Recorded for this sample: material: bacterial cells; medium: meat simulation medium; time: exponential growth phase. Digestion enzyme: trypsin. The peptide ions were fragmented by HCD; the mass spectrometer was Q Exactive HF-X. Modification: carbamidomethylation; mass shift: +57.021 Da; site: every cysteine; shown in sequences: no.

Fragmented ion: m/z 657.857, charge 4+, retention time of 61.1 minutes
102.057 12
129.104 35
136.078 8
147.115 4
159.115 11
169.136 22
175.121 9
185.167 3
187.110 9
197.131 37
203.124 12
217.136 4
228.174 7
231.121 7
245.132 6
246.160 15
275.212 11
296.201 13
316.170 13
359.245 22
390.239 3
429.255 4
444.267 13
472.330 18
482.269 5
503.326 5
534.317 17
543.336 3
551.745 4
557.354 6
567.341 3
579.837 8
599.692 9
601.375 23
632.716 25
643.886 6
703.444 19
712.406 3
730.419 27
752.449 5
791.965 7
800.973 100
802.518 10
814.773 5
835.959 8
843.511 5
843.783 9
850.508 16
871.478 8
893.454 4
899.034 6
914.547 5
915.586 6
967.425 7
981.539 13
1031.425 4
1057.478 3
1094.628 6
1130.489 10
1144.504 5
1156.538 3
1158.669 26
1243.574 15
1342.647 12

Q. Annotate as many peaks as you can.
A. 102.057 E immonium, 136.078 Y immonium, 159.115 a2, 175.121 y1, 187.110 b2, 246.160 y2, 316.170 internal-PFA, 359.245 y3, 429.255 internal-PFAI, 444.267 internal-KPFA, 472.330 y4, 579.837 y10++, 601.375 y5, 643.886 y11++, 712.406 y6-H2O, 730.419 y6, 814.773 y22+++, 843.511 y7, 843.783 y23+++, 893.454 b17++, 914.547 y8, 967.425 b10, 1130.489 b11, 1158.669 y10, 1243.574 b12, 1342.647 b13

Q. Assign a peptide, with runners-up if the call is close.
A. VSGLDHGADDYIVKPFAIEELLAR
Probability correct: 99%

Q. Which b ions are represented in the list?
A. b2, b10, b11, b12, b13 and b17.

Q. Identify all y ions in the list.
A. y1, y2, y3, y4, y5, y6, y7, y8, y10, y11, y22 and y23.